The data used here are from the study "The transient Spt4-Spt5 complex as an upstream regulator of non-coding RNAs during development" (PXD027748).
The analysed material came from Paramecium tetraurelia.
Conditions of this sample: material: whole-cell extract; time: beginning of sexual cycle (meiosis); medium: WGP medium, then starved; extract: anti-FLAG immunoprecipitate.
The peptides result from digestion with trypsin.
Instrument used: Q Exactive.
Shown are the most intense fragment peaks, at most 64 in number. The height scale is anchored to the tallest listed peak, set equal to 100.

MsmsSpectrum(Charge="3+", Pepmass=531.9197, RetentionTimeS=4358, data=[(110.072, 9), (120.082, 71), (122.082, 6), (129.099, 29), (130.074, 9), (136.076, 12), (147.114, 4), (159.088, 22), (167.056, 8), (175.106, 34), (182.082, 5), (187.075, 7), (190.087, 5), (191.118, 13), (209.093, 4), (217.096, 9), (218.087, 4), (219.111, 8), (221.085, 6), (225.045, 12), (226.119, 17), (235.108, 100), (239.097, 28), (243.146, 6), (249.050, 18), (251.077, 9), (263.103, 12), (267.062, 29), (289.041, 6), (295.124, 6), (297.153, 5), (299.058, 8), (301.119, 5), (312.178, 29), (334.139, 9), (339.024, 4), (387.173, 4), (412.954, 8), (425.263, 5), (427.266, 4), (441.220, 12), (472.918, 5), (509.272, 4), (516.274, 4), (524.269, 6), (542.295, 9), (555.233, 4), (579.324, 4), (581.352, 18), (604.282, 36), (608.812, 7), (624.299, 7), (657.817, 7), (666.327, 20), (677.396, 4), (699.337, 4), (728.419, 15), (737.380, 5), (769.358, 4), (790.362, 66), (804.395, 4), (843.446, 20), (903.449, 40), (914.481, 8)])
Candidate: DFDANKLWYEHR
Confidence: 99%
Elemental formula: C73H100N20O21 | Precursor error: +0.1 ppm | Share of listed intensity explained: 50% | Bonds covered: 8 of 11 | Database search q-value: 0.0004 | Protein: Isocitrate dehydrogenase [NADP] (GSPATT00005218001, A0BPK2) | Position in protein: 250-261 | Protein's organism: Paramecium tetraurelia | Measured neutral mass: 1592.737 Da | Residues the ladder does not order: D1-F2, A4-N5, H11-R12
Identified fragments: {"a2": 235.108, "Imm-F": 120.082, "y5": 790.362, "y6": 903.449, "y4": 604.282, "y2": 312.178, "y10 2+": 666.327, "y3": 441.220, "Imm-Y": 136.076, "b2": 263.103, "Imm-H": 110.072, "internal FDA": 334.139, "y9 2+": 608.812, "y10-NH3 2+": 657.817, "internal NK": 243.146, "internal ANKL": 427.266, "y5-NH3 2+": 387.173, "y7 2+": 516.274, "b7": 804.395}